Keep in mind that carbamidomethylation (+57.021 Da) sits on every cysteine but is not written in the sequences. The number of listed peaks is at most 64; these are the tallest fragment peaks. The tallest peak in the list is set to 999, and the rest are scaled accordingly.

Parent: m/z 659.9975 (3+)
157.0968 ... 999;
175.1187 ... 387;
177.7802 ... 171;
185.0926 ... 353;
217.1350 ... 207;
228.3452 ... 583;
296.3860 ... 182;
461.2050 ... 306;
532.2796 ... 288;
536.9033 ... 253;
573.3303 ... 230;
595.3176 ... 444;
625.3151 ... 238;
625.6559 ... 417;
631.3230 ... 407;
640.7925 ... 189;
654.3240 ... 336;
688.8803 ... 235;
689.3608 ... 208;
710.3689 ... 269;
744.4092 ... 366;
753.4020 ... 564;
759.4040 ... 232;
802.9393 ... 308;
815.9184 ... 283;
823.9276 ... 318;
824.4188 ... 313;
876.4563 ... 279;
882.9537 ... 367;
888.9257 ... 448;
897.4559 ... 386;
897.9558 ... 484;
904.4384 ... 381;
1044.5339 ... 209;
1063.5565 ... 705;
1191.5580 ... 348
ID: SPFEVKVGTECGNQK(+43.01)VR [outside chance]
Precursor neutral mass: 1976.971 Da
Assigned peaks:
| m/z | ion |
|---|---|
| 175.1187 | y1 |
| 744.4092 | y6 |
| 904.4384 | y7 |
| 1191.5580 | y10 |
| 759.4040 | y13^2 |
| 823.9276 | y14^2 |
| 897.4559 | y15^2 |
| 185.0926 | b2 |
| 461.2050 | b4 |
| 888.9257 | y15-NH3^2 |
| 157.0968 | a2 |
| 654.3240 | precursor-NH3^3 |
| 897.9558 | y15^2 iso1 |

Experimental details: Sample species: Mus musculus. Proteolytic enzyme: trypsin. MS instrument: Orbitrap Exploris 480 | fragmentation: HCD.